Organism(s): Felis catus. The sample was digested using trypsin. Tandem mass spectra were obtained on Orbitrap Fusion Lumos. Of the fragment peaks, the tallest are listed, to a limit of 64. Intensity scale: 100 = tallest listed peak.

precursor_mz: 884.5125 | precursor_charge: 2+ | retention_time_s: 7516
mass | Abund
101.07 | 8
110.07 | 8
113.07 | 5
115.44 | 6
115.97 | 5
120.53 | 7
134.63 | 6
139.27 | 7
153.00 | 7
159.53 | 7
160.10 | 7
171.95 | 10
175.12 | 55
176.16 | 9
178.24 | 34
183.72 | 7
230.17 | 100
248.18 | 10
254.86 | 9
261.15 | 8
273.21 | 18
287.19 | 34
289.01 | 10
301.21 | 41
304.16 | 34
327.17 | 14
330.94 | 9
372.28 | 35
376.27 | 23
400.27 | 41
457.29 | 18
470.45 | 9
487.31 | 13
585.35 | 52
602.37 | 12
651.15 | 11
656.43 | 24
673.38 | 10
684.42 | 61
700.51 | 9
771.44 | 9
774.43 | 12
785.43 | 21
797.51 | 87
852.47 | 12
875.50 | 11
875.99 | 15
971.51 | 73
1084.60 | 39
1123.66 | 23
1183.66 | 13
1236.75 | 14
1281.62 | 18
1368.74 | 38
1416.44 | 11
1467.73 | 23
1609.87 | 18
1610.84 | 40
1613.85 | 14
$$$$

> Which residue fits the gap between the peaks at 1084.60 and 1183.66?
Spacing 99.06 -> valine (V), residue mass 99.07.

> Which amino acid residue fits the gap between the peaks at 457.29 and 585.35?
The interval measures 128.06 and matches glutamine (Q), residue mass 128.06.

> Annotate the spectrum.
175.12 y1
304.16 y2
971.51 y8
1084.60 y9
1183.66 y10
1368.74 y12
287.19 b1
400.27 b2
457.29 b3
585.35 b4
684.42 b5
797.51 b6
1123.66 b9
1236.75 b10
372.28 a2
656.43 a5
875.50 precursor-H2O^2+
875.99 precursor-NH3^2+
327.17 internal PTQ
101.07 imm Q
230.17 cleaved tag

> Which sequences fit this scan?
(tmt)-GIGQVLPTQLVEER
Certainty: 99%

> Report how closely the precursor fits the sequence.
The mass error is +0.6 ppm, as the calculated m/z is 884.5119.

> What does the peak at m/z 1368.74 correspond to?
The identity of the m/z 1368.74 peak is y12: the last 12 residues (GQVLPTQLVEER), charge 1+.